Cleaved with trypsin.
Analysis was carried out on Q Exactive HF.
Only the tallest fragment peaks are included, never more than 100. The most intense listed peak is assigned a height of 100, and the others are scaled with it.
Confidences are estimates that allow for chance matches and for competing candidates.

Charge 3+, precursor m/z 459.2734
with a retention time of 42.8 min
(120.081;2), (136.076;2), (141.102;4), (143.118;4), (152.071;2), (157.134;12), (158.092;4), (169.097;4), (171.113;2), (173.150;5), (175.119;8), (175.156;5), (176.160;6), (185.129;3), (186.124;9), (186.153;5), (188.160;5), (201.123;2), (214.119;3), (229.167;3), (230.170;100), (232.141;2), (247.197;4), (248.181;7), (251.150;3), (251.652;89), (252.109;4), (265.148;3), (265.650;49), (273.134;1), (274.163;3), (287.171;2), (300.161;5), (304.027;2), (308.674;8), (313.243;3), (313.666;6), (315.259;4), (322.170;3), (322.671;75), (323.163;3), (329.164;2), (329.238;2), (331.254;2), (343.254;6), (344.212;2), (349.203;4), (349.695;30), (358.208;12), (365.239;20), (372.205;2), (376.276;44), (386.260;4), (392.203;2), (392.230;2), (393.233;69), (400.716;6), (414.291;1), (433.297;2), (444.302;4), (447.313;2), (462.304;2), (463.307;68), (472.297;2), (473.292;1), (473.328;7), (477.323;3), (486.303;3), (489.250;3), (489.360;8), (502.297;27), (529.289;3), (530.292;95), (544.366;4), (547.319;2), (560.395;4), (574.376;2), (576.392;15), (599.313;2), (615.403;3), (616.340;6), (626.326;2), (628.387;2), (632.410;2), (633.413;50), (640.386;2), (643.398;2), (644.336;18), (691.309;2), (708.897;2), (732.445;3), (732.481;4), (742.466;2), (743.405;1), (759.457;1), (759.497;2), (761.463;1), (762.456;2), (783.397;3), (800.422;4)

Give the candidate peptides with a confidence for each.
1. [TMT6plex]-YHNVGLSK[TMT6plex] [very high, 99%]

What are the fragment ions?
136.076 imm Y, 143.118 int(GL-CO), 171.113 int(GL), 186.124 int(NV-CO), 201.123 int(LS), 214.119 int(NV), 230.170 tag ion, 252.109 int(HN), 265.650 b2++, 313.666 b3-H2O++, 322.671 b3++, 365.239 a1, 372.205 b4++, 376.276 y1, 392.203 b5-NH3++, 393.233 b1, 400.716 b5++, 463.307 y2, 502.297 a2, 530.292 b2, 576.392 y3, 615.403 y4-H2O, 616.340 a3, 626.326 b3-H2O, 633.413 y4, 644.336 b3, 732.481 y5, 743.405 b4, 783.397 b5-NH3, 800.422 b5

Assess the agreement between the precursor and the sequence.
The m/z calculates to 459.2748, so the error is -3.0 ppm.

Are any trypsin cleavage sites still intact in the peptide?
Count: 0.

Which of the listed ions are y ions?
y1, y2, y3, y4 and y5.